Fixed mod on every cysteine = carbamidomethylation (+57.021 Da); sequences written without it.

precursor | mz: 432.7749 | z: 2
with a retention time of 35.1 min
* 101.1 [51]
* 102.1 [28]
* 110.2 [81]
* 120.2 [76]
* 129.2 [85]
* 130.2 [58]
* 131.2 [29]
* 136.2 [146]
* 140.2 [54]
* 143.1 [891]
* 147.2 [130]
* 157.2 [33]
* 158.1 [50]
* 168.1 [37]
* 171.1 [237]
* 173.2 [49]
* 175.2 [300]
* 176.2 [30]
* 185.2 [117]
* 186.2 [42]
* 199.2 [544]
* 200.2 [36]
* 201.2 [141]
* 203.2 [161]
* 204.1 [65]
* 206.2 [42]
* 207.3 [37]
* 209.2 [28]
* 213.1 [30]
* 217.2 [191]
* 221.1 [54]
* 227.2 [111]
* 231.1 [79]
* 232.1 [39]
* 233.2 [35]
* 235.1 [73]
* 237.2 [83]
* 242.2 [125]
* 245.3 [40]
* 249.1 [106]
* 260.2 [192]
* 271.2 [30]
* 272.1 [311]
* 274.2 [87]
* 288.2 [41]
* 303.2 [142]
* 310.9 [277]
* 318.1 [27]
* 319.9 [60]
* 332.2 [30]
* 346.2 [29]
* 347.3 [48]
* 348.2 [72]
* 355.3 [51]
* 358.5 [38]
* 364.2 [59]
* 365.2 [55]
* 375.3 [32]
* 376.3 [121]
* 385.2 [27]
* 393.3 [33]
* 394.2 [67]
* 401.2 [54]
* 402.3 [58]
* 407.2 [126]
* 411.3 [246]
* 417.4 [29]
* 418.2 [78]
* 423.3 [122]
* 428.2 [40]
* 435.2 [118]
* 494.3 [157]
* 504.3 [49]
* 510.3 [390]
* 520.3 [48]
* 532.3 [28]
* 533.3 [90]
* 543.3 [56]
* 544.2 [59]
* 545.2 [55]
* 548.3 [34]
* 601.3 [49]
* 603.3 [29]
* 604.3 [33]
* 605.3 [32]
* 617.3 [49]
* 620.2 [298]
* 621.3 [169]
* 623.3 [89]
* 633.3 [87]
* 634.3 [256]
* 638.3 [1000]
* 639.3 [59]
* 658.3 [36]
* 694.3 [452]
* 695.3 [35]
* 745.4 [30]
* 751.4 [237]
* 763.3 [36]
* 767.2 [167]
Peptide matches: {"IIQVHVR": "almost certain, 99%"}
Modified residues: none; Molecular formula: C39H69N13O9; Precursor mass error: +1.3 ppm; Cleavages seen: 6 of 6; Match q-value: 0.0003; Observed mass: 863.535 Da; Residues whose order the peaks leave open: none
Assigned peaks:
y5+	638.3
a2+	199.2
y4+	510.3
y1+	175.2
y3+	411.3
y6+	751.4
y6++	376.3
b2+	227.2
y2+	274.2
imm H	110.2
y3-NH3+	394.2
y5+ iso1	639.3
b3+	355.3
y3-H2O+	393.3
b2-H2O+	209.2

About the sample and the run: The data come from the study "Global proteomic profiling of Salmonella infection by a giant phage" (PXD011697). The sample under study is from Salmonella phage SPN3US. Experimental condition: material: cells; medium: M9CA medium with glucose. The proteins underwent trypsin digestion. Acquired on Orbitrap Fusion Lumos. Expect fragment mass errors of up to 0.5 m/z.